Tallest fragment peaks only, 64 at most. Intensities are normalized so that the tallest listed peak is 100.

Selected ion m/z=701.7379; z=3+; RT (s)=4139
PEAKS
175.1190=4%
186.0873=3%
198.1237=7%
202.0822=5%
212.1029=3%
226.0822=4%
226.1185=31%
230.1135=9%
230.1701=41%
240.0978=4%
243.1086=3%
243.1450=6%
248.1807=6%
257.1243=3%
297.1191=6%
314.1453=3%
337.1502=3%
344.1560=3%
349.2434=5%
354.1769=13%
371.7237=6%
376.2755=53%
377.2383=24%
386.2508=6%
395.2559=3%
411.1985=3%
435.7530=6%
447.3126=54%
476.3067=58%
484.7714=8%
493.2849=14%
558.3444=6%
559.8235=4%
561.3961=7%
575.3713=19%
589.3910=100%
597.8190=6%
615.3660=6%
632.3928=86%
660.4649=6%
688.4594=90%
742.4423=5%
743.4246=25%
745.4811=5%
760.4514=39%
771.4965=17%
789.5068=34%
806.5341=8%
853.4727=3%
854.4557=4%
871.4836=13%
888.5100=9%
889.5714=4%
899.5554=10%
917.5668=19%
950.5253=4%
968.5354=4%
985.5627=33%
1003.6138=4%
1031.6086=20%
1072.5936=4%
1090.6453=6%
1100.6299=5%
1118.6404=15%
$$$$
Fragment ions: 186.0873 QG internal, 198.1237 PQ-CO internal, 202.0822 NS internal, 212.1029 TQ-H2O internal, 226.1185 PQ internal, 230.1135 TQ internal, 230.1701 tag ion, 243.1086 QN internal, 257.1243 QQ internal, 314.1453 QQG internal, 344.1560 TQN internal, 349.2434 a(1), 354.1769 PQQ internal, 376.2755 y(1), 377.2383 b(1), 411.1985 PQQG internal, 447.3126 y(2), 476.3067 b(2), 484.7714 y(7)-NH3²⁺, 493.2849 y(7)²⁺, 558.3444 y(3)-NH3, 561.3961 a(3), 575.3713 y(3), 589.3910 b(3), 615.3660 y(4)-NH3, 632.3928 y(4), 660.4649 a(4), 688.4594 b(4), 743.4246 y(5)-NH3, 760.4514 y(5), 771.4965 b(5)-H2O, 789.5068 b(5), 871.4836 y(6)-NH3, 888.5100 y(6), 889.5714 a(6), 899.5554 b(6)-H2O, 917.5668 b(6), 968.5354 y(7)-NH3, 985.5627 y(7), 1003.6138 a(7), 1031.6086 b(7), 1072.5936 y(8), 1090.6453 a(8), 1100.6299 b(8)-H2O, 1118.6404 b(8)
Candidate: [+229.1629]-FVIVTQNSPQQGQAK[+229.1629]
Chance of being right: 99%
PTMs: a TMT 6/10/11-plex tag on the N-terminus and a TMT 6/10/11-plex tag on K15 | Formula: C88[13C]8H157N23[15N]2O27 | Theoretical neutral mass: 2102.1890 Da | Error: +1.4 ppm | Protein: Transcription initiation factor TFIID subunit 6 (Taf6, P49847) | Residues: 526-540 | Residues whose order the peaks leave open: none

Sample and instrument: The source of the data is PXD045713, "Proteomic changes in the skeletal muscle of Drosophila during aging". Source species: Drosophila melanogaster. Digestion enzyme: trypsin. The measurements used Orbitrap Fusion as the mass spectrometer and HCD for fragmentation.